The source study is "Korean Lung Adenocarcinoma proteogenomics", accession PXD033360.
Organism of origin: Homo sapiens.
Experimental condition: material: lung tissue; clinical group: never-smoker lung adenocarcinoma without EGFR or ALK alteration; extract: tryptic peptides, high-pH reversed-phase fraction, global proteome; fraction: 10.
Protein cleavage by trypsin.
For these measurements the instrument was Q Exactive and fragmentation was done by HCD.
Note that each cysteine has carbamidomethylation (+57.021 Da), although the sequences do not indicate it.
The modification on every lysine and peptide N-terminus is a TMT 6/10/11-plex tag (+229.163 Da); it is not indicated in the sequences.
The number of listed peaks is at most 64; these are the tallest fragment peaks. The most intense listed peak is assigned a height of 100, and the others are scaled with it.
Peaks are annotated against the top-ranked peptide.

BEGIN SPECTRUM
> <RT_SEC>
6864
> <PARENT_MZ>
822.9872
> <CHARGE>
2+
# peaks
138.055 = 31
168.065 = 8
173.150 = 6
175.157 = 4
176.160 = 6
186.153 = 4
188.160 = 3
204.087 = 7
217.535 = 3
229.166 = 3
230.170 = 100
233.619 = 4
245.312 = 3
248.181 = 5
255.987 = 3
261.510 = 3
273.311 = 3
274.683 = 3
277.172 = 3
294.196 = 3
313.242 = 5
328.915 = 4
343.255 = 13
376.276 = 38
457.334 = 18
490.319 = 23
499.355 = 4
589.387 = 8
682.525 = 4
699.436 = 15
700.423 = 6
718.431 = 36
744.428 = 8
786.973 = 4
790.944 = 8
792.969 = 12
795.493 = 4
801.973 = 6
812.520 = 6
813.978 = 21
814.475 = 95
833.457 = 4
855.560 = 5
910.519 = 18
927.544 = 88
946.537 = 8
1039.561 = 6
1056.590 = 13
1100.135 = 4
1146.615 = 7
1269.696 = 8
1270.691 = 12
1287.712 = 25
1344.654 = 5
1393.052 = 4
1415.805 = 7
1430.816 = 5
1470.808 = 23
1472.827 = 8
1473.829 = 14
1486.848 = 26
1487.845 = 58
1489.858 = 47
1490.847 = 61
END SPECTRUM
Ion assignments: cleaved tag (230.170); b1 (343.255); y1 (376.276); y2 (490.319); b2 (499.355); y3 (589.387); b4 (699.436); y4-H2O (700.423); y4 (718.431); b5-NH3 (795.493); b5 (812.520); prec-H2O(2+) (813.978); prec-NH3(2+) (814.475); y5 (833.457); b6-NH3 (910.519); b6 (927.544); y6 (946.537); b7-NH3 (1039.561); b7 (1056.590); y8 (1146.615); b9 (1269.696); b9 isotope (1270.691)
Peptide call: LRAELDEVNK
Match confidence: near certain
Alternative assignments: none
Elemental formula: C66[13C]8H127N17[15N]2O22; Precursor error: -0.8 ppm; Intensity explained: 53%; Cleavages seen: 8 of 9; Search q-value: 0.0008; Source protein: Lamin-B2 (LMNB2, Q03252); Location: 124-133